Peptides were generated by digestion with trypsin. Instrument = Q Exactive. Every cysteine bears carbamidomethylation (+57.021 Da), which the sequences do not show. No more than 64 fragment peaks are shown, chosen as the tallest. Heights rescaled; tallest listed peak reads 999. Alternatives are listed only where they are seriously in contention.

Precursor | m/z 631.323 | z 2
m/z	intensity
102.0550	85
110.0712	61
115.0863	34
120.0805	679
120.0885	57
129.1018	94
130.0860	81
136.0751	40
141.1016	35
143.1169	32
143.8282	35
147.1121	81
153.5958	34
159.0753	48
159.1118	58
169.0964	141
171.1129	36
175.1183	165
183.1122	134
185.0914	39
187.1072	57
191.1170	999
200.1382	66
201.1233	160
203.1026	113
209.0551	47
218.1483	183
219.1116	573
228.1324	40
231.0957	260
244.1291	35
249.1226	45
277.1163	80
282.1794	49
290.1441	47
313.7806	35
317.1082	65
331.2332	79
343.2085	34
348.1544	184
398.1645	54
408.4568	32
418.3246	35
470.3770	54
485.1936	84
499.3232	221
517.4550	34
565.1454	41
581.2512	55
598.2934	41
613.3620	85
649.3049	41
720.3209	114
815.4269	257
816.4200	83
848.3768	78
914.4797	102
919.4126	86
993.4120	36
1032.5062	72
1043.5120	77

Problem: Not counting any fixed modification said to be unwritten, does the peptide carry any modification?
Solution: No, none.

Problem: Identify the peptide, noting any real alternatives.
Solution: AFEVSDNPAIAK - confident, 99%

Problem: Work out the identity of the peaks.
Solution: [(102.0550, "imm. E"), (120.0805, "imm. F"), (129.1018, "y_1-H2O"), (130.0860, "y_1-NH3"), (141.1016, "int(PA-CO)"), (147.1121, "y_1"), (159.1118, "int(VS-CO)"), (169.0964, "int(PA)"), (187.1072, "int(VS)"), (191.1170, "a_2"), (200.1382, "y_2-H2O"), (201.1233, "y_2-NH3"), (218.1483, "y_2"), (219.1116, "b_2"), (249.1226, "int(FE-CO)"), (277.1163, "int(FE)"), (282.1794, "int(PAI)"), (317.1082, "int(SDN)"), (331.2332, "y_3"), (348.1544, "b_3"), (398.1645, "int(DNPA)"), (499.3232, "y_5"), (613.3620, "y_6"), (815.4269, "y_8"), (914.4797, "y_9")]

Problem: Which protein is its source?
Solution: Putative membrane protein (NITMOv2_3347, A0A0K2GFV9), residues 147 to 158.

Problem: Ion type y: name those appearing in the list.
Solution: y1, y2, y3, y5, y6, y8 and y9.